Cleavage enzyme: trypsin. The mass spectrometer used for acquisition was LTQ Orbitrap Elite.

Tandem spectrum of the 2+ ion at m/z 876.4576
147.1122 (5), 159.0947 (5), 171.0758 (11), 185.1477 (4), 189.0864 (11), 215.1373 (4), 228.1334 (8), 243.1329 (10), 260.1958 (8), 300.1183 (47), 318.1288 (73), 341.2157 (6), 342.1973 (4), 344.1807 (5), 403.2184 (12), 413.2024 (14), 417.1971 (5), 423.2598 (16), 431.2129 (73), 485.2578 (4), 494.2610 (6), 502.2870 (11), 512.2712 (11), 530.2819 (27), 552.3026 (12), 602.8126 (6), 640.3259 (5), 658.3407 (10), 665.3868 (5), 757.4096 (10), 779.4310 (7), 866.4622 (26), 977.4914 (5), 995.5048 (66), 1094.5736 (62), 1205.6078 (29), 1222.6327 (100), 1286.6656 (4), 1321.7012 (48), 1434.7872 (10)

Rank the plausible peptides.
STELVQVESNLEYLK
Confidence in the match: confident, 99%

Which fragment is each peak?
147.1122 is y1; 171.0758 is b2-18; 189.0864 is b2; 215.1373 is int(EL-28); 228.1334 is int(VQ); 243.1329 is int(EL); 260.1958 is y2; 300.1183 is b3-18; 318.1288 is b3; 341.2157 is int(LVQ); 344.1807 is int(TEL); 403.2184 is a4; 413.2024 is b4-18; 423.2598 is y3; 431.2129 is b4; 502.2870 is a5; 512.2712 is b5-18; 530.2819 is b5; 552.3026 is y4; 602.8126 is y10-18(2+); 640.3259 is b6-18; 658.3407 is b6; 665.3868 is y5; 757.4096 is b7; 779.4310 is y6; 866.4622 is y7; 977.4914 is y8-18; 995.5048 is y8; 1094.5736 is y9; 1205.6078 is y10-17; 1222.6327 is y10; 1321.7012 is y11; 1434.7872 is y12

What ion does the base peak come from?
Assignment for m/z 1222.6327: y10, i.e. the last 10 residues (QVESNLEYLK), charge 1+.

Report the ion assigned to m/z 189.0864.
For m/z 189.0864, the assignment is b2: the first 2 residues (ST), charge 1+.

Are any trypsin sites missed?
Missed sites: 0.

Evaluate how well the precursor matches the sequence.
That is an error of +1.0 ppm, since the calculated m/z is 876.4567.